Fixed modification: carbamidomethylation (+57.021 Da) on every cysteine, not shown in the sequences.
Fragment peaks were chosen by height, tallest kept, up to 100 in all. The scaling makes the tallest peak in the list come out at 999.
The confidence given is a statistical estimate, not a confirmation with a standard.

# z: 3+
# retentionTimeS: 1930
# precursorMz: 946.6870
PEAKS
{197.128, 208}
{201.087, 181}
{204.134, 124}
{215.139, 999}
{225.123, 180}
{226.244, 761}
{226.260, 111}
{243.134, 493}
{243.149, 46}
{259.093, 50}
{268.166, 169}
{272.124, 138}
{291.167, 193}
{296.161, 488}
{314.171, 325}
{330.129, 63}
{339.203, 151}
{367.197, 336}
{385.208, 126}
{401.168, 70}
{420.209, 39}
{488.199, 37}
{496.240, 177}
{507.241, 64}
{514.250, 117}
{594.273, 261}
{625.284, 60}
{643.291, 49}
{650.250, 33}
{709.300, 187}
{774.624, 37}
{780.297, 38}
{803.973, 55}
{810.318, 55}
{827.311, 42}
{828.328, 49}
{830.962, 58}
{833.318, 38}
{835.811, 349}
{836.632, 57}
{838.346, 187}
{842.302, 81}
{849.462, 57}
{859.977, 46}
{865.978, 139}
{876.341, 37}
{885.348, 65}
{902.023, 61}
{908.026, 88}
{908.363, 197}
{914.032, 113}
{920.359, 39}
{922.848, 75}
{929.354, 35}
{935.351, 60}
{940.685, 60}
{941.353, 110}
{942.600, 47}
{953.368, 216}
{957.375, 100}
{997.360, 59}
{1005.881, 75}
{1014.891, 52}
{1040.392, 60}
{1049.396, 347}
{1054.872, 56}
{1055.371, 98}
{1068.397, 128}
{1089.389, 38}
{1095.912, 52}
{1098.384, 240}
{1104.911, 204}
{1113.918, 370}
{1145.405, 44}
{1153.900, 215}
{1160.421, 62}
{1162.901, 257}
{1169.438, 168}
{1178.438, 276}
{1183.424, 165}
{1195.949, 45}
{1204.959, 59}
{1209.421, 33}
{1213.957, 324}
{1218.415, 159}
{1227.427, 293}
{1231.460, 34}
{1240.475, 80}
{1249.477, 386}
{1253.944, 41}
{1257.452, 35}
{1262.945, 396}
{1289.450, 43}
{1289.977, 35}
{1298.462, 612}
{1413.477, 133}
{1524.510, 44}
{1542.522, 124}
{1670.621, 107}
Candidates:
1. ELAAEESDGS[Phospho]VKEDDDDDEDSSESGK, probability 0.85
2. ELAAEES[Phospho]DGSVKEDDDDDEDSSESGK, probability 0.15
Localization is not certain.
Elemental formula: C106H165N28O61P | Calculated monoisotopic mass: 2837.0408 Da | Precursor mass error: -0.6 ppm | Explained intensity: 75% | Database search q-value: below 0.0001 | Precursor neutral mass: 2837.039 Da
Identified fragments (top candidate): 204.134 (y2); 291.167 (y3); 420.209 (y4); 507.241 (y5); 594.273 (y6); 709.300 (y7); 838.346 (y8); 953.368 (y9); 1068.397 (y10); 1183.424 (y11); 1298.462 (y12); 1413.477 (y13); 1542.522 (y14); 1670.621 (y15); 835.811 (y15²⁺); 885.348 (y16²⁺); 997.360 (y18²⁺); 1054.872 (y19²⁺); 1098.384 (y20²⁺); 1162.901 (y21²⁺); 1227.427 (y22²⁺); 1262.945 (y23²⁺); 842.302 (y23³⁺); 865.978 (y24³⁺); 243.134 (b2); 314.171 (b3); 385.208 (b4); 514.250 (b5); 643.291 (b6); 935.351 (y9-H2O); 1524.510 (y14-H2O); 876.341 (y16-H2O²⁺); 1005.881 (y19-H3PO4²⁺); 1049.396 (y20-H3PO4²⁺); 1089.389 (y20-H2O²⁺); 1113.918 (y21-H3PO4²⁺); 1153.900 (y21-H2O²⁺); 1178.438 (y22-H3PO4²⁺); 1218.415 (y22-H2O²⁺); 1213.957 (y23-H3PO4²⁺); 1253.944 (y23-H2O²⁺); 1249.477 (y24-H3PO4²⁺); 1289.450 (y24-H2O²⁺); 225.123 (b2-H2O); 296.161 (b3-H2O); 367.197 (b4-H2O); 496.240 (b5-H2O); 625.284 (b6-H2O); 215.139 (a2); 914.032 (parent-H3PO4³⁺); 940.685 (parent-H2O³⁺); 201.087 (internal-AE); 259.093 (internal-EE); 272.124 (internal-AAE); 330.129 (internal-AEE); 401.168 (internal-AAEE); 488.199 (internal-KEDD); 1055.371 (y19²⁺+i)

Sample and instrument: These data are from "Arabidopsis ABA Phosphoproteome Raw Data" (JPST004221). The sample under study is from Arabidopsis thaliana. Conditions of this sample: strain: Col-0; genotype: wild type; material: shoot; treatment: abscisic acid (ABA); dose: 50 µM; time: 90 min; extract: phosphopeptide enrichment (HAMMOC). Enzymatic digestion was performed using trypsin. Recorded with HCD fragmentation (instrument: Q Exactive).